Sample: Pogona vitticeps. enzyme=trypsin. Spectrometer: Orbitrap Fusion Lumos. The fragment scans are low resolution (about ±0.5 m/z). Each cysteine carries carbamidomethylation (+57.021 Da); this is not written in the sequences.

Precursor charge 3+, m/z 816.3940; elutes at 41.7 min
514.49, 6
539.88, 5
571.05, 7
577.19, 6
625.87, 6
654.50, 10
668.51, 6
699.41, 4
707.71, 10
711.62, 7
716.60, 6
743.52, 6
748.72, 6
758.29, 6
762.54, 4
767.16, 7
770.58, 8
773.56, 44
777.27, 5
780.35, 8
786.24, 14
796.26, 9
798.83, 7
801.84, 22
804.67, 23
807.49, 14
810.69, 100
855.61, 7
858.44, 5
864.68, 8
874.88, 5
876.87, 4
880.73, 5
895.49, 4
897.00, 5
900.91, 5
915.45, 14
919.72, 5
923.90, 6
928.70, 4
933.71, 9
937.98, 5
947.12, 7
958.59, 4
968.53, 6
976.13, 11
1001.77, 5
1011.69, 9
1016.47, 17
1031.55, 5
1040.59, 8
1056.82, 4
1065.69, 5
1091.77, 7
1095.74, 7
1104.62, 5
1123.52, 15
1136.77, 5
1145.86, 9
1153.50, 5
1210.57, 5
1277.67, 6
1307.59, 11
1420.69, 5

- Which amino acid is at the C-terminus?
  Arginine, written R.

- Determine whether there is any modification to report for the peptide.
  No, there is none to report.

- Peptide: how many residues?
  Residues: 21.

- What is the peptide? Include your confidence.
  EGNVRVSRELPGHTGYLSCCR
Probability correct: 99%

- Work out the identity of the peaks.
  b10^2+ = 571.05, y11^2+ = 654.50, y20^3+ = 773.56, precursor-H2O^3+ = 810.69, y6 = 858.44, y15^2+ = 897.00, y7 = 915.45, b17^2+ = 933.71, y8 = 1016.47, b10-NH3 = 1123.52, y9 = 1153.50, y10 = 1210.57, y11 = 1307.59, y12 = 1420.69

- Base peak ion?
  The peak at m/z 810.69 is the ion precursor-H2O^3+, which here means the whole peptide after loss of water.